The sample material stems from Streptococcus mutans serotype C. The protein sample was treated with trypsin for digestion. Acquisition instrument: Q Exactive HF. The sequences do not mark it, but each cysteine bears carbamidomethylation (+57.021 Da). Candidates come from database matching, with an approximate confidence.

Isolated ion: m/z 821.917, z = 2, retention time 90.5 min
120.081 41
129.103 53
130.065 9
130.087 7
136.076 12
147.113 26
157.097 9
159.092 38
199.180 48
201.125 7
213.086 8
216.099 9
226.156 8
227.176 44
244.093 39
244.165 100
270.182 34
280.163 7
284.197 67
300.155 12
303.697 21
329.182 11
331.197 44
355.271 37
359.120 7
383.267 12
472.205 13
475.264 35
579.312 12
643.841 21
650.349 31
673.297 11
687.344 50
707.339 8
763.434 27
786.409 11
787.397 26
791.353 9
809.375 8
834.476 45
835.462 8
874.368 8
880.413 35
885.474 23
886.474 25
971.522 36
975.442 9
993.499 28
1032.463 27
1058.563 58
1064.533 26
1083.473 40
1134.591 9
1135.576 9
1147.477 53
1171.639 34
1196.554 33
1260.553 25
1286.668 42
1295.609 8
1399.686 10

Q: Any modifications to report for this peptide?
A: Negative.

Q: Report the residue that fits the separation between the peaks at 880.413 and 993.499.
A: The match is leucine or isoleucine (L/I): gap 113.086, residue mass 113.084.

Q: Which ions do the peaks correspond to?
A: 147.113 y1 +K | 244.165 y2 +P | 331.197 y3 +S | 579.312 y5 +FT | 650.349 y6 +A | 763.434 y7 +L | 834.476 y8 +A | 971.522 y9 +H | 1058.563 y10 +S | 1171.639 y11 +L | 1286.668 y12 +D | 643.841 y12²⁺ | 244.093 b3 +GDA | 472.205 b5 +LD | 809.375 b8 +LSH | 880.413 b9 +A | 993.499 b10 +L | 1064.533 b11 +A | 1399.686 b14 +FTS | 129.103 y1-H2O | 130.087 y1-NH3 | 226.156 y2-H2O | 216.099 a3 | 201.125 internal-LS | 300.155 internal-DAL | 120.081 imm. F

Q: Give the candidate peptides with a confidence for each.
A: GDALDLSHALAFTSPK
Confidence in the match: 0.90

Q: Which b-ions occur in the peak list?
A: b3, b5, b8, b9, b10, b11 and b14.

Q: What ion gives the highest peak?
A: The peak at m/z 244.165 is the ion y2, which here means the last 2 residues (PK), charge 1+.

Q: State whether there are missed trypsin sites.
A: The peptide contains none.